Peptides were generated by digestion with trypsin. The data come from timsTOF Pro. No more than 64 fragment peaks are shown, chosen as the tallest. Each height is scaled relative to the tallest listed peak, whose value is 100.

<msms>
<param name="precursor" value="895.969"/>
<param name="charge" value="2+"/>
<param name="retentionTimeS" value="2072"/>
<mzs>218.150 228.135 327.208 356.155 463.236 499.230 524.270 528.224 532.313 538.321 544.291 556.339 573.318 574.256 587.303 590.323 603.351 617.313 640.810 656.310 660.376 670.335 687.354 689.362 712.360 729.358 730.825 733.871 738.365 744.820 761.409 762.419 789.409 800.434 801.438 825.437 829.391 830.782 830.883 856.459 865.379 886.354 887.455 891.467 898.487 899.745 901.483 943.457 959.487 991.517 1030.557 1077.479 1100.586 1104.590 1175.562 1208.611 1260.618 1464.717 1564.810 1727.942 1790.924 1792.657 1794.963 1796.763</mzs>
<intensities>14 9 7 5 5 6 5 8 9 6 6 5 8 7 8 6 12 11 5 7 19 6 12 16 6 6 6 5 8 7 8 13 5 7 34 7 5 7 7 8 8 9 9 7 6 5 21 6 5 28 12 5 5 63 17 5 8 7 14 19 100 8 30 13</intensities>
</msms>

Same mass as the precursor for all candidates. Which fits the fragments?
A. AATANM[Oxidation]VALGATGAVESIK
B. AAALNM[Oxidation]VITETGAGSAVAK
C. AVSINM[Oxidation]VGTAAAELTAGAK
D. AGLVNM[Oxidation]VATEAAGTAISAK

B, AAALNM[Oxidation]VITETGAGSAVAK.

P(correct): 0.99
Assignments: y_2 at 218.15 | b_4 at 327.21 | y_6 at 532.31 | y_12-NH3++ at 544.29 | y_7 at 603.35 | y_8 at 660.38 | b_7-NH3 at 670.34 | b_7 at 687.35 | y_9 at 761.41 | y_16++ at 789.41 | b_8 at 800.43 | p-NH3++ at 887.46 | b_9 at 901.48 | y_11 at 991.52 | y_12 at 1104.59 | y_15 at 1464.72 | p at 1790.92